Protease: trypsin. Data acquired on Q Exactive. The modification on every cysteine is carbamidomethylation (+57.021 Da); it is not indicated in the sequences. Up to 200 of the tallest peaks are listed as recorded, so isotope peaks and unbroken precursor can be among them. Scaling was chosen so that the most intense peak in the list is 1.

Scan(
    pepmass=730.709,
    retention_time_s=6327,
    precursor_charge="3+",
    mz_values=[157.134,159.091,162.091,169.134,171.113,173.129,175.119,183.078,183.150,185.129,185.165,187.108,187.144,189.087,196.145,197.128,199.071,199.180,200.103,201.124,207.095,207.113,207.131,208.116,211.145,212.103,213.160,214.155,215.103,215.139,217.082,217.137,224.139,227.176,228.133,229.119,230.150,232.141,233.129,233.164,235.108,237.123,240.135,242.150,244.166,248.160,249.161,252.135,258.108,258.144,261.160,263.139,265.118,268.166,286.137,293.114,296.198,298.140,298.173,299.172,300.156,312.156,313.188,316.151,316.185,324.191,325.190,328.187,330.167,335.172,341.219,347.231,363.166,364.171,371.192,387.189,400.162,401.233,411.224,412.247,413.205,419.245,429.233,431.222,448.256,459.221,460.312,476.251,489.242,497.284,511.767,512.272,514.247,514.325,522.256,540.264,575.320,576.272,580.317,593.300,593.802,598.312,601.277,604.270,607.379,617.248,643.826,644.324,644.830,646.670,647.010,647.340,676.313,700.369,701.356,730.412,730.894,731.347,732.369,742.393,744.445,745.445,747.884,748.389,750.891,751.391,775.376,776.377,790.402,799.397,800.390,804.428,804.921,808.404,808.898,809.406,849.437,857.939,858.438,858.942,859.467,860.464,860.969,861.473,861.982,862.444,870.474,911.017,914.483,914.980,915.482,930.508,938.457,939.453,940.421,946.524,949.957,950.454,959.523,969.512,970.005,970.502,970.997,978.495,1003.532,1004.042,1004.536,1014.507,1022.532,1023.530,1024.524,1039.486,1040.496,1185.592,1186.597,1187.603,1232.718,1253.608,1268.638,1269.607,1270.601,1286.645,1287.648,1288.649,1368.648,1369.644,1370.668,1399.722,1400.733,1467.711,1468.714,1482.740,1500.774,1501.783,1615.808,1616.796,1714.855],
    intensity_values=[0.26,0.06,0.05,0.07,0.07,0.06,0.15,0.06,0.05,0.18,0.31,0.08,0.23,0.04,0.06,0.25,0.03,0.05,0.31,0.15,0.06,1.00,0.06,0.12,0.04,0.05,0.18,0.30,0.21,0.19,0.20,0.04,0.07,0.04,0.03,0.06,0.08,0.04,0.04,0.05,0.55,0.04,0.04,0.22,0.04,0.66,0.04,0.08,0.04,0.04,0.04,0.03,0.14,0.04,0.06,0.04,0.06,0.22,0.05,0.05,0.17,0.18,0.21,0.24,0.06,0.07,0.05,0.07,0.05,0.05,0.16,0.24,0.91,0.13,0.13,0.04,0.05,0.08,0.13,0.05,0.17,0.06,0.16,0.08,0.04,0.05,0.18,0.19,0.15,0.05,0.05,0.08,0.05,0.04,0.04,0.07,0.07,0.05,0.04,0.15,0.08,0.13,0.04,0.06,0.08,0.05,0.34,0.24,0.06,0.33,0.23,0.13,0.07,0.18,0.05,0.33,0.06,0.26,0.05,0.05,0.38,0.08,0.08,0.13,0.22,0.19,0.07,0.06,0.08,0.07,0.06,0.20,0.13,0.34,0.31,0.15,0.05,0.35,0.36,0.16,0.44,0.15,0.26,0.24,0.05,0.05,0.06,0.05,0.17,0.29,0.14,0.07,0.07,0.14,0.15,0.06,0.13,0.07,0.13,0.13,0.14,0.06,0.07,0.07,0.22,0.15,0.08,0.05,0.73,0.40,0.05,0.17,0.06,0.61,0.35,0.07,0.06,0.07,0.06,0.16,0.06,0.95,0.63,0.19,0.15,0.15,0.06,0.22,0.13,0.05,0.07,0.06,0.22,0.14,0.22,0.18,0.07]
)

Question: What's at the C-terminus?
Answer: Lysine [K].

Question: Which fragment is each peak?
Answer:
y2 248.16
y3 347.23
y4 460.31
y5 607.38
y6 744.45
y7 859.47
y8 1022.53
y8(2+) 511.77
y9 1185.59
y9(2+) 593.30
y10 1286.65
y10(2+) 643.83
y11 1399.72
y11(2+) 700.37
y12 1500.77
y12(2+) 750.89
y13 1615.81
y13(2+) 808.40
y14 1714.86
y14(2+) 857.94
y15(2+) 914.48
b2 235.11
b3 363.17
b4 476.25
b5 575.32
y2-H2O 230.15
y10-H2O 1268.64
y10-NH3 1269.61
y13-H2O(2+) 799.40
y16-H2O(2+) 969.51
b4-NH3 459.22
a2 207.11
a3 335.17
a4 448.26
int. VT-CO 173.13
int. LV-CO 185.17
int. VD-CO 187.11
int. TL-CO 187.14
int. DT-CO 189.09
int. TL-H2O 197.13
int. DT-H2O 199.07
int. AQ 200.10
int. VT 201.12
int. LV 213.16
int. QL-CO 214.16
int. VD 215.10
int. TL 215.14
int. DT 217.08
int. FL-CO 233.16
int. TY-CO 237.12
int. QL 242.15
int. FL 261.16
int. TY 265.12
int. VDT-H2O 298.14
int. DTL-H2O 312.16
int. AQL 313.19
int. VDT 316.15
int. TLT 316.19
int. LVD 328.19
int. DTL 330.17
int. QLV 341.22
int. DHF 400.16
int. LVDT 429.23
int. HFLV 497.28
a2 13C 208.12
y2 13C 249.16
b3 13C 364.17
y9(2+) 13C 593.80
y10(2+) 13C 644.32
y10(2+) 13C2 644.83
y6 13C 745.45
y12(2+) 13C 751.39
y14(2+) 13C 858.44
y14(2+) 13C2 858.94
y7 13C 860.46
y15(2+) 13C 914.98
y15(2+) 13C2 915.48
y8 13C 1023.53
y9 13C 1186.60
y9 13C2 1187.60
y10-NH3 13C 1270.60
y10 13C 1287.65
y10 13C2 1288.65
y11 13C 1400.73
y12 13C 1501.78

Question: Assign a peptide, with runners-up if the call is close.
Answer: YAQLVDTLTYYDHFLVTK
Conf.: almost certain, 99%

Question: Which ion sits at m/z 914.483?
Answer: mz=914.483; ion=y15(2+); description=the last 15 residues (LVDTLTYYDHFLVTK), charge 2+

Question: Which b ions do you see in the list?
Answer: b2, b3, b4 and b5.